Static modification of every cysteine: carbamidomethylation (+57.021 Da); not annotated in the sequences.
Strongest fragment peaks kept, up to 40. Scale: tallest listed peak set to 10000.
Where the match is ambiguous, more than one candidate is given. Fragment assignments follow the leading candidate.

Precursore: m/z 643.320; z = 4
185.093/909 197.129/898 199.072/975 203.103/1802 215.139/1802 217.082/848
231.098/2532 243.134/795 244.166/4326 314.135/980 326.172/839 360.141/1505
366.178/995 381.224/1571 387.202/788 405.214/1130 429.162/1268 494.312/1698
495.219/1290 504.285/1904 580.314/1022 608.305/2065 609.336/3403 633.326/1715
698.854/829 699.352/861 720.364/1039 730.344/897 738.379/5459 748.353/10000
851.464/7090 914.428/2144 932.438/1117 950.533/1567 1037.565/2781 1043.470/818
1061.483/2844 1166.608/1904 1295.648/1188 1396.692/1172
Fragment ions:
185.093: PS internal
197.129: IT-H2O internal
199.072: SE-H2O internal
203.103: TE-CO internal
215.139: IT internal
217.082: SE internal
231.098: TE internal
243.134: EI internal
244.166: y2
314.135: PSE internal
360.141: TEE internal
366.178: DLH internal
381.224: y3
387.202: b3-H2O
405.214: b3
429.162: EDPS internal
494.312: y4
495.219: EDLH internal
504.285: b4
608.305: y16+++
609.336: y5
633.326: b5
698.854: y12++
699.352: y12++ 13C
720.364: y6-H2O
730.344: b6-H2O
738.379: y6
748.353: b6
851.464: y7
914.428: b8-H2O
932.438: b8
950.533: y8
1037.565: y9
1043.470: b9-H2O
1061.483: b9
1166.608: y10
1295.648: y11
1396.692: y12
Proposed sequence: KFEVEDPSEITEESVLEDLHPK
Certainty: firm, 99%
Monoisotopic mass: 2569.2435 Da; Share of listed intensity explained: 98%; Bonds covered: 17 of 21; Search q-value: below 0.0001; Precursor neutral mass: 2569.251 Da; Residues the ladder does not order: K1-E3, P7-S8, P21-K22

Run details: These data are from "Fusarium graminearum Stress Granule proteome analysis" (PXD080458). Biological source: Fusarium graminearum. Sample details: extract: stress granule-enriched fraction. Digestion protease: trypsin. The mass spectrometer used for acquisition was Q Exactive.